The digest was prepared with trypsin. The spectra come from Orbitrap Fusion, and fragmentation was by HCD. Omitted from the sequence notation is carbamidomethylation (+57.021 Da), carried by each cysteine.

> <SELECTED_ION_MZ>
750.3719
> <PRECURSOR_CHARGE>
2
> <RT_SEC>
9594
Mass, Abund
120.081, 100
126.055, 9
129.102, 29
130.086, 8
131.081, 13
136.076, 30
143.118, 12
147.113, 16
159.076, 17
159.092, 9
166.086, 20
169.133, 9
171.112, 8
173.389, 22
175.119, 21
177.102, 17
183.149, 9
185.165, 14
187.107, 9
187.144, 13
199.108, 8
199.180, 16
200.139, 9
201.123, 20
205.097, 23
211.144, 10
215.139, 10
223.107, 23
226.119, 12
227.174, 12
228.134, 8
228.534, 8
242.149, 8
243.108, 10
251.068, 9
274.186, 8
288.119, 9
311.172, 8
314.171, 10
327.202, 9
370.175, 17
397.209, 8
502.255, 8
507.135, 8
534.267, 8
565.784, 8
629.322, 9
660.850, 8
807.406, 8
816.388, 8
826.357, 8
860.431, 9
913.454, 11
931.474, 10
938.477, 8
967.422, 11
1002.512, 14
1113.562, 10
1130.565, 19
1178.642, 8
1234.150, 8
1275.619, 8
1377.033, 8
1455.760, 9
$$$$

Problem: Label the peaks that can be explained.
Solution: 120.081 -> Imm-F | 131.081 -> a(2) | 159.076 -> b(2) | 166.086 -> y(1) | 205.097 -> y(2)-18 | 223.107 -> y(2) | 288.119 -> b(3) | 370.175 -> y(3) | 502.255 -> b(5) | 565.784 -> b(11)^2 | 860.431 -> b(8) | 913.454 -> b(9)-18 | 931.474 -> b(9) | 1002.512 -> b(10) | 1130.565 -> b(11)

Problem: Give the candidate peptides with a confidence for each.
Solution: SAETLKETAAQFGF (99%)

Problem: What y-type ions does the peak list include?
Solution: y1, y2 and y3.